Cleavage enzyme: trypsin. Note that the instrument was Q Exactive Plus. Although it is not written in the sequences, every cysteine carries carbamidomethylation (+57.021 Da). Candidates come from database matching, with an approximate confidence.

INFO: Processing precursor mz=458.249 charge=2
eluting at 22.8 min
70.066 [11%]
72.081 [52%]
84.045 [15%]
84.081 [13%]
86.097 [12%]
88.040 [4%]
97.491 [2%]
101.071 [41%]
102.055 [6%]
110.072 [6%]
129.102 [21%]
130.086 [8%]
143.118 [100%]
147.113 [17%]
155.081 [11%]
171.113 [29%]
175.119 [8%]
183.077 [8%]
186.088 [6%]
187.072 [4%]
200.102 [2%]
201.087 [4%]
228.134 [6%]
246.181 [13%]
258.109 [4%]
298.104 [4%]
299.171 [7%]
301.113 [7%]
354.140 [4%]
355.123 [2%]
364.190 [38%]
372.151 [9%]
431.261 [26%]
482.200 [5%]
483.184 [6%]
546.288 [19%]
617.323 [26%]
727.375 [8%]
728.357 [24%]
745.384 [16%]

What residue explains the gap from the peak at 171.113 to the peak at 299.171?
Subtraction gives 128.058, which matches the residue mass of glutamine (Q) (128.059).

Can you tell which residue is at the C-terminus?
K (lysine).

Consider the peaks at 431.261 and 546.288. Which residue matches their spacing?
The distance between the peaks is 115.027, which fits the residue mass of aspartate (D), 115.027.

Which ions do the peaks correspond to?
imm(V) 72.081
imm(Q-17) 84.045
imm(K-17) 84.081
imm(D) 88.040
imm(Q) 101.071
y1-18 129.102
y1-17 130.086
a2 143.118
y1 147.113
b2 171.113
int GQ 186.088
int AD 187.072
int QA 200.102
int VQ 228.134
y2 246.181
b3 299.171
int DGQ 301.113
y7-18(2+) 364.190
int QADG 372.151
y4 431.261
y5 546.288
y6 617.323
y7-18 727.375
y7-17 728.357
y7 745.384

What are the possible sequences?
AVQADGQVK
Est. probability: 99%

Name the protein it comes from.
Programmed cell death 6-interacting protein (Pdcd6ip, Q9WU78), residues 502 to 510.

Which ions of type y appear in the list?
y1, y2, y4, y5, y6 and y7.

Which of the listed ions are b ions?
b2 and b3.